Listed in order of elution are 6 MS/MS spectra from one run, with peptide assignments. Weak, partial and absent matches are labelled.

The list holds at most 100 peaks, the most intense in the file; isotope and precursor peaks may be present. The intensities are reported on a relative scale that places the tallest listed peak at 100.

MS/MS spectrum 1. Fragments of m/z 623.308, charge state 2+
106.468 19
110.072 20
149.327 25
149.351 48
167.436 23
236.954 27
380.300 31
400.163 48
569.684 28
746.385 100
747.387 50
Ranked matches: {"FDHVITNENR selected as M+1": "55%", "something else": "45%"}
Identified fragments: Imm-H at 110.072, b(3) at 400.163, y(6) at 746.385, y(6) isotope at 747.387

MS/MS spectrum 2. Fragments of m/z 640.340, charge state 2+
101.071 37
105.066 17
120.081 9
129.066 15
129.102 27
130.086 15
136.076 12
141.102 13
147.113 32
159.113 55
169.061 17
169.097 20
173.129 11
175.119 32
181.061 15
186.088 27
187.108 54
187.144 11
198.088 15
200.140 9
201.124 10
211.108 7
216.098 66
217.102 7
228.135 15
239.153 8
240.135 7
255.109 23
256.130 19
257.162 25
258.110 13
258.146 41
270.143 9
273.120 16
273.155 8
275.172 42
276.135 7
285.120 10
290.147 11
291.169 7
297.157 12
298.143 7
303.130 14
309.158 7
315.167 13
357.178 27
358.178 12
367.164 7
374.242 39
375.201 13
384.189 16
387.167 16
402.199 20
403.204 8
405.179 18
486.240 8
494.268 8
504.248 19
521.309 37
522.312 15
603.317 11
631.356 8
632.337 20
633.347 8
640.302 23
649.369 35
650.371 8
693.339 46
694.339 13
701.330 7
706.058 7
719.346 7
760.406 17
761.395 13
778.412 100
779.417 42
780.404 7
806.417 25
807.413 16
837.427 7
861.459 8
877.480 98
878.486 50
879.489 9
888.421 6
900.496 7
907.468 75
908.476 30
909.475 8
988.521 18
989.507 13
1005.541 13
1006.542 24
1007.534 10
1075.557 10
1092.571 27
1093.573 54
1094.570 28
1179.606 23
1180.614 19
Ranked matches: {"VSSQVEQFVQK selected as M+1": "99%"}
Identified fragments: Imm-Q at 101.071, Imm-F at 120.081, y(1)-H2O at 129.102, y(1)-NH3 at 130.086, y(1) at 147.113, a(2) at 159.113, b(2)-H2O at 169.097, b(2) at 187.108, int. SQ-H2O at 198.088, int. QV-CO at 200.140, int. SQ at 216.098, int. SQ isotope at 217.102, int. QV at 228.135, b(3)-H2O at 256.130, y(2)-H2O at 257.162, int. EQ at 258.110, y(2)-NH3 at 258.146, y(2) at 275.172, int. QF at 276.135, int. SSQ-H2O at 285.120, int. SQV-H2O at 297.157, int. SSQ at 303.130, int. SQV at 315.167, int. QVE at 357.178, int. QVE isotope at 358.178, y(3) at 374.242, int. QFV at 375.201, b(4)-H2O at 384.189, int. EQF-H2O at 387.167, b(4) at 402.199, b(4) isotope at 403.204, int. EQF at 405.179, y(8)-H2O²⁺ at 494.268, int. VEQF at 504.248, y(4) at 521.309, y(4) isotope at 522.312, y(5)-NH3 at 632.337, y(5) at 649.369, y(5) isotope at 650.371, y(6)-H2O at 760.406, y(6) at 778.412, y(6) isotope at 779.417, y(7) at 877.480, y(7) isotope at 878.486, y(7) 2nd isotope at 879.489, y(8)-NH3 at 988.521, y(8) at 1005.541, y(8) isotope at 1006.542, y(9) at 1092.571, y(9) isotope at 1093.573, y(9) 2nd isotope at 1094.570, y(10) at 1179.606, y(10) isotope at 1180.614

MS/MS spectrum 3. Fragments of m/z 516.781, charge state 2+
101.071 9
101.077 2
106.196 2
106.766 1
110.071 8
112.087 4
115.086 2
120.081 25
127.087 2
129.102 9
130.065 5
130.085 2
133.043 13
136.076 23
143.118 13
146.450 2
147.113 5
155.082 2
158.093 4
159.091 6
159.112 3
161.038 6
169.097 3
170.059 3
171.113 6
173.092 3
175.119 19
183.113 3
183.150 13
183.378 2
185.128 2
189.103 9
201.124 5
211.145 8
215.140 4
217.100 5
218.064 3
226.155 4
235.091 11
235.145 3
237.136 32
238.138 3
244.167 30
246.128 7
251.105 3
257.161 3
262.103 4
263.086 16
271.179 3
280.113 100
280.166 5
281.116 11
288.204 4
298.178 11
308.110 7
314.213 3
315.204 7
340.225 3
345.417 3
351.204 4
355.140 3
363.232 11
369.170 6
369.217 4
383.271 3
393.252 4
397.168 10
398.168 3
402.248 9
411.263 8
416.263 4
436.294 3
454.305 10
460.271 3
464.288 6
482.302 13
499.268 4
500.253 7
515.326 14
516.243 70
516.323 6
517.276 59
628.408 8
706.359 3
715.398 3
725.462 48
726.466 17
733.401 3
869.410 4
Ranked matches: {"C[Carbamidomethyl]FPLSLAPK": "98%"}
Identified fragments: Imm-F at 120.081, y(1)-H2O at 129.102, y(1)-NH3 at 130.085, a(1) at 133.043, y(1) at 147.113, int. AP at 169.097, int. LS-H2O at 183.113, int. PL-CO at 183.150, int. LA at 185.128, int. LS at 201.124, int. PL at 211.145, y(2)-H2O at 226.155, y(2) at 244.167, a(2) at 280.113, a(2) isotope at 281.116, y(3)-NH3 at 298.178, b(2) at 308.110, y(3) at 315.204, y(7)²⁺ at 363.232, int. SLAP at 369.217, y(4)-NH3 at 411.263, int. PLSLA at 482.302, y(6) at 628.408, y(7) at 725.462, y(7) isotope at 726.466

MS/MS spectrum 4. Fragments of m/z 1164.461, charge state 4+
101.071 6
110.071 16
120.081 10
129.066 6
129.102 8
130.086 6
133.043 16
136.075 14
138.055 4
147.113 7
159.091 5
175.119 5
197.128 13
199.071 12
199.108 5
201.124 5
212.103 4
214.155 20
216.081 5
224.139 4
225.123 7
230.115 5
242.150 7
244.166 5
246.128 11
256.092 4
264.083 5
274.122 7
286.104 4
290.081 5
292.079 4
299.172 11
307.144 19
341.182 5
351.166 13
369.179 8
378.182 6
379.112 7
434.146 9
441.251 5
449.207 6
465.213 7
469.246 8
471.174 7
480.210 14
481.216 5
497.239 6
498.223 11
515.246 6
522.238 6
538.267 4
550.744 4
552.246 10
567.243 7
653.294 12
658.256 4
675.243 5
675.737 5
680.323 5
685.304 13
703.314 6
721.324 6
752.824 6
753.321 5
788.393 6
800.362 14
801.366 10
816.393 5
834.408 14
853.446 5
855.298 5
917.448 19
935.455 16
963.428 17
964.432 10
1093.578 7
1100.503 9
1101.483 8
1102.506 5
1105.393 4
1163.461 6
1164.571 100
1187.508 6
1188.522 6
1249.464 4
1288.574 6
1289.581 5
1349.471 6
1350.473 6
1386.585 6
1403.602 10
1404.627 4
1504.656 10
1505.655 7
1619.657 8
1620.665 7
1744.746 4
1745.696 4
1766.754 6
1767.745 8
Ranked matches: {"QLGSEC[Carbamidomethyl]IC[Carbamidomethyl]MSPEEDC[Carbamidomethyl]SHYSEDLC[Carbamidomethyl]VFDTDTSHYFTSSAC[Carbamidomethyl]K selected as M+2": "99%"}
Identified fragments: a(1) at 101.071, Imm-H at 110.071, Imm-F at 120.081, y(1)-H2O at 129.102, y(1)-NH3 at 130.086, Imm-C(cam) at 133.043, Imm-Y at 136.075, y(1) at 147.113, a(2) at 214.155, b(2)-H2O at 224.139, b(2)-NH3 at 225.123, b(2) at 242.150, int. C[Carbamidomethyl]I-CO at 246.128, int. C[Carbamidomethyl]M-CO at 264.083, int. C[Carbamidomethyl]I at 274.122, int. EC[Carbamidomethyl] at 290.081, int. C[Carbamidomethyl]M at 292.079, b(3) at 299.172, y(2) at 307.144, b(4)-NH3 at 369.179, y(3) at 378.182, int. C[Carbamidomethyl]MS at 379.112, y(4) at 465.213, int. PEED at 471.174, b(5)-H2O at 497.239, b(5)-NH3 at 498.223, b(5) at 515.246, y(9)²⁺ at 550.744, y(5) at 552.246, y(6) at 653.294, b(6)-NH3 at 658.256, y(13)²⁺ at 752.824, y(13)²⁺ isotope at 753.321, y(7) at 800.362, y(7) isotope at 801.366, y(8) at 963.428, y(8) isotope at 964.432, y(9) at 1100.503, y(10) at 1187.508, b(21)-NH3²⁺ at 1249.464, y(11) at 1288.574, y(11) isotope at 1289.581, y(12)-NH3 at 1386.585, y(12) at 1403.602, y(13) at 1504.656, y(13) isotope at 1505.655, y(14) at 1619.657, y(14) isotope at 1620.665, y(15) at 1766.754, y(15) isotope at 1767.745

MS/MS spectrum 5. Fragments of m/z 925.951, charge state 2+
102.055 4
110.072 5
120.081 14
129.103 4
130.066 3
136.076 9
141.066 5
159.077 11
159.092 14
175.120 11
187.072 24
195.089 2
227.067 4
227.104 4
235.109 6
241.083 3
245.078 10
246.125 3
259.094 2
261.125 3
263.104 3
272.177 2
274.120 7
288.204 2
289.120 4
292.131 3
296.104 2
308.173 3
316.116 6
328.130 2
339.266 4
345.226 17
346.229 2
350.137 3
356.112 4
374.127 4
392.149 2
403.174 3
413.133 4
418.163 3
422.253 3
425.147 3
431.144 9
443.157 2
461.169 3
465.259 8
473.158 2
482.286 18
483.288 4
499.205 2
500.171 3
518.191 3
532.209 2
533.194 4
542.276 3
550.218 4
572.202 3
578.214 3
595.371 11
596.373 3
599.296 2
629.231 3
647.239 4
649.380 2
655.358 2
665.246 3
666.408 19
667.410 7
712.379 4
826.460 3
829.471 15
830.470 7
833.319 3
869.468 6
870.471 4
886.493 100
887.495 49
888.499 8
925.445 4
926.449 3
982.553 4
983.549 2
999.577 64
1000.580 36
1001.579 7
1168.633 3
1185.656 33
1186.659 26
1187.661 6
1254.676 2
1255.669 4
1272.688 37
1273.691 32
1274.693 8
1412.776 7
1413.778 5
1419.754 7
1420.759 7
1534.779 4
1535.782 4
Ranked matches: {"GEEDFSWLGYALHGLR selected as M+1": "99%"}
Identified fragments: Imm-E at 102.055, Imm-H at 110.072, Imm-F at 120.081, Imm-Y at 136.076, a(2) at 159.077, Imm-W at 159.092, y(1) at 175.120, b(2) at 187.072, int. HG at 195.089, int. ED-H2O at 227.067, int. FS at 235.109, int. EE-H2O at 241.083, int. ED at 245.078, int. SW-CO at 246.125, int. EE at 259.094, int. DF at 263.104, int. SW at 274.120, y(2) at 288.204, int. GYA at 292.131, int. LHG at 308.173, b(3) at 316.116, y(3) at 345.226, y(3) isotope at 346.229, int. DFS at 350.137, int. EDF at 392.149, b(4)-H2O at 413.133, b(4) at 431.144, y(4)-NH3 at 465.259, y(4) at 482.286, y(4) isotope at 483.288, a(5) at 550.218, b(5) at 578.214, y(5) at 595.371, y(5) isotope at 596.373, b(6)-H2O at 647.239, y(6)-NH3 at 649.380, b(6) at 665.246, y(6) at 666.408, y(6) isotope at 667.410, y(7) at 829.471, y(7) isotope at 830.470, b(7)-H2O at 833.319, y(8)-NH3 at 869.468, y(8)-NH3 isotope at 870.471, y(8) at 886.493, y(8) isotope at 887.495, y(8) 2nd isotope at 888.499, precursor²⁺ at 925.445, y(9)-NH3 at 982.553, y(9)-NH3 isotope at 983.549, y(9) at 999.577, y(9) isotope at 1000.580, y(9) 2nd isotope at 1001.579, y(10)-NH3 at 1168.633, y(10) at 1185.656, y(10) isotope at 1186.659, y(10) 2nd isotope at 1187.661, y(11)-H2O at 1254.676, y(11)-NH3 at 1255.669, y(11) at 1272.688, y(11) isotope at 1273.691, y(11) 2nd isotope at 1274.693, y(12) at 1419.754, y(12) isotope at 1420.759, y(13) at 1534.779, y(13) isotope at 1535.782

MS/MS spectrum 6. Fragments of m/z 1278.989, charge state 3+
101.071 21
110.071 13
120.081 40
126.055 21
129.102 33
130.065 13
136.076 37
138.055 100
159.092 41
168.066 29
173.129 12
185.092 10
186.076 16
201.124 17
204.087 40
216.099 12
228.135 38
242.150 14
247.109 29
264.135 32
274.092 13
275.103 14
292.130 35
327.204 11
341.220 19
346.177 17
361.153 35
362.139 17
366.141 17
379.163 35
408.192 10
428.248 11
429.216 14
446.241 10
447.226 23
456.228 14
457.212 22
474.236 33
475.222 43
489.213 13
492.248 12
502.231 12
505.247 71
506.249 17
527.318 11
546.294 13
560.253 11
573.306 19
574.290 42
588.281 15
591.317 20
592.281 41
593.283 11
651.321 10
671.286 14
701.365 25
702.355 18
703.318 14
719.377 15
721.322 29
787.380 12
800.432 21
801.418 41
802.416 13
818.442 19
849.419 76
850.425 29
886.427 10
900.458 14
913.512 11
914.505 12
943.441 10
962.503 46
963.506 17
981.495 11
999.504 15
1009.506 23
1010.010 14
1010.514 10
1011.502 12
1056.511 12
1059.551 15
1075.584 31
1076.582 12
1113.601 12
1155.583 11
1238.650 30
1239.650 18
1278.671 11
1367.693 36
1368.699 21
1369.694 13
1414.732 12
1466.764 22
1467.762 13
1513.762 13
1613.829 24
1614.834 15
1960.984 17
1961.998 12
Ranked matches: {"QYSLVQVIQASSQWVVGPSYFVEYLIKESPC[Carbamidomethyl]TK selected as M+1": "99%"}
Identified fragments: a(1) at 101.071, Imm-F at 120.081, y(1)-H2O at 129.102, Imm-Y at 136.076, Imm-W at 159.092, int. SL-CO at 173.129, int. PS at 185.092, int. SL at 201.124, int. SQ at 216.099, int. VQ at 228.135, int. IQ at 242.150, a(2) at 264.135, b(2)-NH3 at 275.103, b(2) at 292.130, int. VQV at 327.204, int. LVQ at 341.220, b(3)-H2O at 361.153, b(3)-NH3 at 362.139, b(3) at 379.163, y(3) at 408.192, b(4)-H2O at 474.236, b(4)-NH3 at 475.222, int. SSQW at 489.213, b(4) at 492.248, y(4) at 505.247, y(4) isotope at 506.249, b(5)-H2O at 573.306, b(5)-NH3 at 574.290, b(5) at 591.317, y(5) at 592.281, y(5) isotope at 593.283, b(6)-H2O at 701.365, b(6)-NH3 at 702.355, y(6)-H2O at 703.318, b(6) at 719.377, y(6) at 721.322, b(7)-H2O at 800.432, b(7)-NH3 at 801.418, b(7)-NH3 isotope at 802.416, b(7) at 818.442, y(7) at 849.419, y(7) isotope at 850.425, b(8)-H2O at 913.512, b(8)-NH3 at 914.505, y(8) at 962.503, y(8) isotope at 963.506, y(17)²⁺ at 1009.506, y(17)²⁺ isotope at 1010.010, y(17)²⁺ 2nd isotope at 1010.514, y(9) at 1075.584, y(9) isotope at 1076.582, b(10)-NH3 at 1113.601, y(10) at 1238.650, y(10) isotope at 1239.650, y(11) at 1367.693, y(11) isotope at 1368.699, y(11) 2nd isotope at 1369.694, b(13)-H2O at 1414.732, y(12) at 1466.764, y(12) isotope at 1467.762, y(13) at 1613.829, y(13) isotope at 1614.834, y(16) at 1960.984, y(16) isotope at 1961.998

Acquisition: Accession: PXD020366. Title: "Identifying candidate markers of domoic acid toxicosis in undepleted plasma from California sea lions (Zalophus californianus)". The sample comes from Zalophus californianus. Conditions of this sample: material: plasma, undepleted. Peptides were generated by digestion with trypsin. Instrument used: Orbitrap Fusion Lumos.